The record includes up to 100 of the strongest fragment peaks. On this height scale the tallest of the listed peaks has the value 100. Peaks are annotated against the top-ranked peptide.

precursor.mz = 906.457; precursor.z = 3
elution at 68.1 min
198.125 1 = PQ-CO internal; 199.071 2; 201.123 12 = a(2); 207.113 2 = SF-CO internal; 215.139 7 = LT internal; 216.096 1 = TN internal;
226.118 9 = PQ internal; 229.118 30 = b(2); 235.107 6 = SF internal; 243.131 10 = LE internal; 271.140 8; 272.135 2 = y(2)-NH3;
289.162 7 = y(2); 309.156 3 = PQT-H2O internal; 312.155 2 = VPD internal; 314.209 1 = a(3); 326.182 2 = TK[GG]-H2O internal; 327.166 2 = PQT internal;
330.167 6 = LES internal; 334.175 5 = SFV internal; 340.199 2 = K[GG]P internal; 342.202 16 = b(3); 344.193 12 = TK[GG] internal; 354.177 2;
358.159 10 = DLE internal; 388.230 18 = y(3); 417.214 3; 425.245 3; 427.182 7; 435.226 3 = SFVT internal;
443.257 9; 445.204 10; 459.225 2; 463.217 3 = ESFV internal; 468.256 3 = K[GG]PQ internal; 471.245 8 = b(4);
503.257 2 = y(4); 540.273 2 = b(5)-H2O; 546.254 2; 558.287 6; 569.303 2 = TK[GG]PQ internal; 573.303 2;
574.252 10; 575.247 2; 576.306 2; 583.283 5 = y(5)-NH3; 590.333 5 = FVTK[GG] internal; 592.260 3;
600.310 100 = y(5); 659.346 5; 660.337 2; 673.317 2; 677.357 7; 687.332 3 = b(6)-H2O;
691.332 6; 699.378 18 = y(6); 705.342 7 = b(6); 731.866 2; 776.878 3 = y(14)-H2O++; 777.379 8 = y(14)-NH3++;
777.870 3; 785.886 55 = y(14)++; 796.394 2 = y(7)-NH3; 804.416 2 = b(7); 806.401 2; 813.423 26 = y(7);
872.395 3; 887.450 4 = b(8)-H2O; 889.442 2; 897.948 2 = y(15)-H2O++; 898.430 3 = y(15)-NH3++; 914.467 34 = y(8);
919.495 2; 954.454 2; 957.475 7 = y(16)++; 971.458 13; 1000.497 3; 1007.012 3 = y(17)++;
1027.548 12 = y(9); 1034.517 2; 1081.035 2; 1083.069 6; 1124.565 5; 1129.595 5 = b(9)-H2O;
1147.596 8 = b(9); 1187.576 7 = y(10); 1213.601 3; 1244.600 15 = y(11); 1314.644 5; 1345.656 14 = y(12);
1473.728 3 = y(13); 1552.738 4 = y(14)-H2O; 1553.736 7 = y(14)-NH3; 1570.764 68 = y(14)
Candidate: IDLESFVTK[GG]PQTGC[Carbamidomethyl]LTNVPDVNR, 99%
Modified residues: a diglycine remnant of ubiquitin on K9 and carbamidomethylation on C14
Molecular formula: C116H189N33O40S
Theoretical neutral mass: 2716.3490 Da
Explained intensity: 81%
Backbone bonds with an ion: 18 of 22
Source protein: Disintegrin and metalloproteinase domain-containing protein 8 (Adam8, Q05910)
Residues: 377-399

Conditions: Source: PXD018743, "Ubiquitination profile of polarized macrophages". Taxonomy: Mus musculus. Conditions of this sample: material: macrophages; treatment: vehicle (PBS); extract: K-ε-GG ubiquitin remnant peptide enrichment. The digest was prepared with trypsin. Fragmentation was carried out by HCD, with Q Exactive as the instrument.